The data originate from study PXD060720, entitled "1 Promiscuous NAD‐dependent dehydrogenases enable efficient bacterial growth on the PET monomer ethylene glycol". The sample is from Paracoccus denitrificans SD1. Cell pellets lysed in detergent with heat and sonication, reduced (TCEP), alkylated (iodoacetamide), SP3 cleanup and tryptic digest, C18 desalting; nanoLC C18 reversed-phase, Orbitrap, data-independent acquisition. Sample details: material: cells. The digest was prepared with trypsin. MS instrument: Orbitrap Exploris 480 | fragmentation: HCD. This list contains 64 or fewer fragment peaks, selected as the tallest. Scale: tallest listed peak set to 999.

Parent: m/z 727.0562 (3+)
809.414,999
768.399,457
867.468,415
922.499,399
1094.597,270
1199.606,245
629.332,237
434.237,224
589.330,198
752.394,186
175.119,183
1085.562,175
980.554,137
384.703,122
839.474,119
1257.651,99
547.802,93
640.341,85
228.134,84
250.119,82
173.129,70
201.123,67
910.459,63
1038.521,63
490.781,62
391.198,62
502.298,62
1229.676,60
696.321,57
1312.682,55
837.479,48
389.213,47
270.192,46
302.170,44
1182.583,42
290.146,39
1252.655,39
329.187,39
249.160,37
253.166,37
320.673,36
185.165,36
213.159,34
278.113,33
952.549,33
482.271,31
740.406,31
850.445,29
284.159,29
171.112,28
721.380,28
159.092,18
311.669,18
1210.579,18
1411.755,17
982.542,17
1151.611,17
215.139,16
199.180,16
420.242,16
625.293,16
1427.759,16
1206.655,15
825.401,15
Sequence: IRPDSAQVLNYLGYSLVDR - almost certain, 99%
PTMs: none
Chemical formula: C97H155N27O30
Calculated monoisotopic mass: 2178.1433 Da
Intensity explained: 87%
Bond coverage: 15 of 18
Species: Paracoccus denitrificans
Precursor neutral mass: 2178.147 Da
Stretches of unproven order: I1-R2, P3-D4, S5-A6
Peak labels: 175.119 [y1] | 290.146 [y2] | 389.213 [y3] | 502.298 [y4] | 589.330 [y5] | 752.394 [y6] | 809.414 [y7] | 922.499 [y8] | 1085.562 [y9] | 1199.606 [y10] | 1312.682 [y11] | 1411.755 [y12] | 270.192 [b2] | 482.271 [b4] | 640.341 [b6] | 320.673 [b6^2] | 768.399 [b7] | 384.703 [b7^2] | 867.468 [b8] | 434.237 [b8^2] | 980.554 [b9] | 490.781 [b9^2] | 1094.597 [b10] | 547.802 [b10^2] | 1257.651 [b11] | 629.332 [b11^2] | 1427.759 [b13] | 1182.583 [y10-NH3] | 253.166 [b2-NH3] | 311.669 [b6-H2O^2] | 850.445 [b8-NH3] | 740.406 [a7] | 839.474 [a8] | 721.380 [prec-NH3^3] | 171.112 [internal LG] | 185.165 [internal VL-CO] | 213.159 [internal VL] | 228.134 [internal QV] | 250.119 [internal NY-CO] | 278.113 [internal NY] | 391.198 [internal LNY]
Probable second peptide in the scan: TVTLQTLAESFSR, charge 2, m/z 726.89; its peaks: 201.123 [b2] | 302.170 [b3] | 625.293 [y5] | 910.459 [y8] | 1038.521 [y9] | 1151.611 [y10] | 1252.655 [y11]